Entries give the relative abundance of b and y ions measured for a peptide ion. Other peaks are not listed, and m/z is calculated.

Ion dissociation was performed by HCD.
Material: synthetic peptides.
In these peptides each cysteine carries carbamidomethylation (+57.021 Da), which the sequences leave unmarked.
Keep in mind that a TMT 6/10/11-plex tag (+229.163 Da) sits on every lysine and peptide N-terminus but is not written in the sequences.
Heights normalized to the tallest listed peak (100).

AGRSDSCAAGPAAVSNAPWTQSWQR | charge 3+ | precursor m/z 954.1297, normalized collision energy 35
175.119 -> 14 y1;
301.207 -> 3 b1;
303.178 -> 4 y2;
358.698 -> 22 b5 2+;
482.229 -> 8 b7 2+;
489.257 -> 6 y3;
496.241 -> 2 y7 2+;
517.748 -> 14 b8 2+;
544.767 -> 12 y8 2+;
553.267 -> 15 b9 2+;
576.289 -> 12 y4;
581.777 -> 39 b10 2+;
630.304 -> 27 b11 2+;
665.822 -> 81 b12 2+;
701.341 -> 100 b13 2+;
704.347 -> 10 y5;
716.389 -> 10 b5;
750.875 -> 31 b14 2+;
794.391 -> 22 b15 2+;
803.421 -> 3 b6;
805.395 -> 20 y6;
851.412 -> 35 b16 2+;
886.931 -> 24 b17 2+;
991.474 -> 15 y7;
1034.489 -> 7 b8;
1088.527 -> 97 y8;
1105.526 -> 15 b9;
1159.564 -> 23 y9;
1162.547 -> 24 b10;
1273.607 -> 21 y10;
1330.637 -> 5 b12;
1343.635 -> 10 b24 2+;
1360.639 -> 53 y11;
1401.674 -> 6 b13;
1459.708 -> 14 y12;
1500.743 -> 3 b14;
1530.745 -> 8 y13;
1587.775 -> 3 b15;
1601.782 -> 5 y14;
1698.835 -> 3 y15;
1755.856 -> 3 y16

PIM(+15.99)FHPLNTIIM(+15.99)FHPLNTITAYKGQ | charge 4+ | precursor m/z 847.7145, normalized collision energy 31
147.076 -> 5 y1;
204.098 -> 3 y2;
362.713 -> 3 y4 2+;
398.232 -> 6 y5 2+;
436.239 -> 64 b5 2+;
440.307 -> 8 b2;
448.756 -> 3 y6 2+;
484.765 -> 12 b6 2+;
541.307 -> 33 b7 2+;
561.356 -> 32 y3;
587.342 -> 17 b3;
598.328 -> 20 b8 2+;
648.852 -> 19 b9 2+;
652.014 -> 22 b14 3+;
684.365 -> 5 b15 3+;
705.394 -> 28 b10 2+;
717.911 -> 28 y11 2+;
722.060 -> 12 b16 3+;
724.419 -> 48 y4;
734.411 -> 32 b4;
760.074 -> 15 b17 3+;
761.936 -> 30 b11 2+;
786.441 -> 13 y12 2+;
793.757 -> 13 b18 3+;
795.456 -> 49 y5;
831.451 -> 18 b19 3+;
835.454 -> 48 b12 2+;
839.796 -> 10 y20 3+;
859.975 -> 5 y13 2+;
865.134 -> 5 b20 3+;
871.470 -> 72 b5;
896.504 -> 100 y6;
908.988 -> 13 b13 2+;
933.493 -> 5 y14 2+;
977.518 -> 8 b14 2+;
990.035 -> 11 y15 2+;
1009.588 -> 24 y7;
1046.577 -> 9 y16 2+;
1097.101 -> 7 y17 2+;
1110.636 -> 17 y8;
1154.122 -> 23 y18 2+;
1210.664 -> 6 y19 2+;
1224.679 -> 33 y9;
1259.190 -> 15 y20 2+;
1337.763 -> 6 y10;
1434.815 -> 41 y11

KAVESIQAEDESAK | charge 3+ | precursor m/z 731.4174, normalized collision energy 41
294.218 -> 9 b1 2+;
329.736 -> 21 b2 2+;
376.276 -> 39 y1;
379.270 -> 24 b3 2+;
443.792 -> 81 b4 2+;
447.313 -> 26 y2;
487.308 -> 100 b5 2+;
534.345 -> 41 y3;
543.850 -> 23 b6 2+;
587.428 -> 17 b1;
607.879 -> 36 b7 2+;
643.398 -> 6 b8 2+;
658.465 -> 14 b2;
663.387 -> 27 y4;
707.919 -> 2 b9 2+;
757.534 -> 11 b3;
765.432 -> 5 b10 2+;
778.414 -> 22 y5;
829.954 -> 1 b11 2+;
886.576 -> 21 b4;
907.457 -> 15 y6;
973.608 -> 25 b5;
978.494 -> 16 y7;
1086.692 -> 7 b6;
1106.553 -> 4 y8;
1214.751 -> 3 b7

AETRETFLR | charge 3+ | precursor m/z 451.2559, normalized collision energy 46
175.119 -> 100 y1;
288.203 -> 18 y2;
301.207 -> 53 b1;
344.203 -> 10 b4 2+;
408.724 -> 8 b5 2+;
411.235 -> 1 y6 2+;
430.250 -> 52 b2;
435.271 -> 18 y3;
459.248 -> 6 b6 2+;
461.759 -> 9 y7 2+;
531.298 -> 12 b3;
532.782 -> 2 b7 2+;
536.319 -> 23 y4;
665.362 -> 18 y5

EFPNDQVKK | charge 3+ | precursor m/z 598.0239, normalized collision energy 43
359.213 -> 100 b1;
367.270 -> 5 y2 2+;
376.276 -> 42 y1;
416.805 -> 5 y3 2+;
480.834 -> 31 y4 2+;
506.281 -> 51 b2;
538.347 -> 7 y5 2+;
595.369 -> 5 y6 2+;
603.334 -> 1 b3;
643.895 -> 29 y7 2+;
708.898 -> 4 b8 2+;
717.429 -> 10 y8 2+;
733.534 -> 9 y2;
832.404 -> 27 b5;
832.602 -> 4 y3;
960.462 -> 7 b6;
960.661 -> 2 y4;
1059.531 -> 3 b7;
1075.688 -> 1 y5;
1189.730 -> 1 y6;
1286.783 -> 2 y7

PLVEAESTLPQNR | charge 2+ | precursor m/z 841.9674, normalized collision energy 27
175.119 -> 34 y1;
289.162 -> 7 y2;
327.223 -> 3 b1;
417.220 -> 2 y3;
440.307 -> 80 b2;
514.273 -> 100 y4;
539.375 -> 91 b3;
627.357 -> 20 y5;
668.418 -> 64 b4;
728.405 -> 13 y6;
739.455 -> 32 b5;
815.437 -> 64 y7;
868.498 -> 53 b6;
944.480 -> 21 y8;
955.530 -> 13 b7;
1015.517 -> 50 y9;
1056.578 -> 21 b8;
1144.559 -> 52 y10;
1169.661 -> 36 b9;
1243.628 -> 26 y11;
1356.712 -> 10 y12;
1394.773 -> 3 b11

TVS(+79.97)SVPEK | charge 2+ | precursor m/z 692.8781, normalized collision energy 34
331.218 -> 25 b1;
376.276 -> 37 y1;
430.286 -> 19 b2;
505.318 -> 3 y2;
602.371 -> 100 y3;
701.440 -> 10 y4;
783.385 -> 10 b5;
788.472 -> 14 y5